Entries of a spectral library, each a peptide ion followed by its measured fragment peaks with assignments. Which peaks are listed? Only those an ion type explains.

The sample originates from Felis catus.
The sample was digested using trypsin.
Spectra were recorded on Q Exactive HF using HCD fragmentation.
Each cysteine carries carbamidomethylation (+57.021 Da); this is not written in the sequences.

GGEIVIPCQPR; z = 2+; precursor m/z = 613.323
86.097 (I=38.8) imm L/I
87.056 (I=22.0) a2
102.055 (I=20.7) imm E
115.051 (I=24.6) b2
175.119 (I=16.3) y1
185.165 (I=10.6) IV-CO internal
213.160 (I=11.6) IV internal
215.139 (I=3.7) EI-CO internal
216.099 (I=3.8) a3
243.135 (I=3.9) EI internal
244.093 (I=62.0) b3
255.146 (I=11.8) y2-NH3
272.172 (I=37.7) y2
329.184 (I=9.9) a4
357.178 (I=29.2) b4
386.150 (I=13.6) PCQ internal
428.252 (I=9.1) a5
456.247 (I=11.6) b5
657.315 (I=100.0) y5
770.400 (I=40.9) y6
869.467 (I=44.1) y7
P(correct): 0.99

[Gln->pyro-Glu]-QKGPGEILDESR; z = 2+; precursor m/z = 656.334
101.071 (I=14.6) imm Q
102.055 (I=14.1) imm E
127.087 (I=38.0) GP-CO internal
155.082 (I=49.4) GP internal
158.093 (I=14.0) y1-NH3
175.119 (I=100.0) y1
217.081 (I=35.3) ES internal
222.124 (I=13.6) b2-H2O
240.135 (I=77.5) b2
245.076 (I=57.7) DE internal
262.151 (I=87.0) y2
284.124 (I=15.2) PGE internal
297.156 (I=13.2) b3
341.145 (I=16.8) GPGE internal
391.193 (I=54.1) y3
506.218 (I=52.5) y4
508.253 (I=17.2) y9^2+
580.266 (I=9.7) b6
619.306 (I=90.8) y5
647.334 (I=17.1) parent-H2O^2+
732.388 (I=90.2) y6
861.438 (I=35.6) y7
918.451 (I=47.9) y8
1015.506 (I=31.1) y9
1072.529 (I=53.7) y10
P(correct): 0.99

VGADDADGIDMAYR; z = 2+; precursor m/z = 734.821
104.053 (I=17.1) imm M
129.102 (I=16.5) a2
136.076 (I=9.2) imm Y
157.097 (I=84.4) b2
158.093 (I=7.8) y1-NH3
175.119 (I=92.7) y1
228.135 (I=8.4) b3
244.092 (I=29.0) GAD internal
302.098 (I=26.0) ADD internal
321.157 (I=7.5) y2-NH3
338.183 (I=8.2) y2
343.159 (I=16.9) b4
359.121 (I=25.0) GADD internal
360.159 (I=16.8) IDM internal
409.217 (I=8.9) y3
540.260 (I=57.0) y4
655.285 (I=49.4) y5
768.372 (I=7.6) y6
825.393 (I=100.0) y7
940.417 (I=59.9) y8
1011.451 (I=43.9) y9
1126.477 (I=28.1) y10
1241.507 (I=23.2) y11
1369.560 (I=16.9) y13
P(correct): 0.99